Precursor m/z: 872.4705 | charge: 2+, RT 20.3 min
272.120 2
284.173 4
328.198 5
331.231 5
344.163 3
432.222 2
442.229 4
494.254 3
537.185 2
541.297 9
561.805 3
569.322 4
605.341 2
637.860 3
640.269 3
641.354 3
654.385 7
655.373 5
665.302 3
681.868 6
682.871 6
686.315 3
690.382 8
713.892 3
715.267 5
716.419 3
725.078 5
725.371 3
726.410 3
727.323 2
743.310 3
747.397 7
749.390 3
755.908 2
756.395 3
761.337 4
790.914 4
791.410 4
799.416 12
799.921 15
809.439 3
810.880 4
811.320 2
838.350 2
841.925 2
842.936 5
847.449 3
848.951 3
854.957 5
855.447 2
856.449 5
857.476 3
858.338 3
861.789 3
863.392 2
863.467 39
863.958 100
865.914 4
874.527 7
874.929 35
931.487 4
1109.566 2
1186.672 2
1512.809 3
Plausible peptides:
1. QKAESLRPQVLEMSK: fairly high, 90%
Mods: none
Formula: C74H130N22O24S
Theoretical neutral mass: 1742.9349 Da
Matched intensity: 49%
Bonds covered: 6 of 14
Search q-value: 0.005
Observed mass: 1742.926 Da
Order not fixed by the main ion series: Q1-A3, E4-R7, P8-V10, L11-E12
Assignments: 328.20 b3 | 569.32 b10(2+) | 681.87 b12-NH3(2+) | 690.38 b12(2+) | 747.40 b13-NH3(2+) | 755.91 b13(2+) | 790.91 b14-NH3(2+) | 791.41 b14-NH3(2+) iso1 | 799.42 b14(2+) | 799.92 y14-NH3(2+) | 863.47 p-H2O(2+) | 863.96 p-NH3(2+) | 931.49 y8

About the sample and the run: Sample: Flavobacterium sp. F52. Sample details: strain: DSM2064 (UW101); material: whole cells; medium: minimal A medium with xyloglucan. Enzyme used for proteolysis: trypsin. MS instrument: Orbitrap Fusion.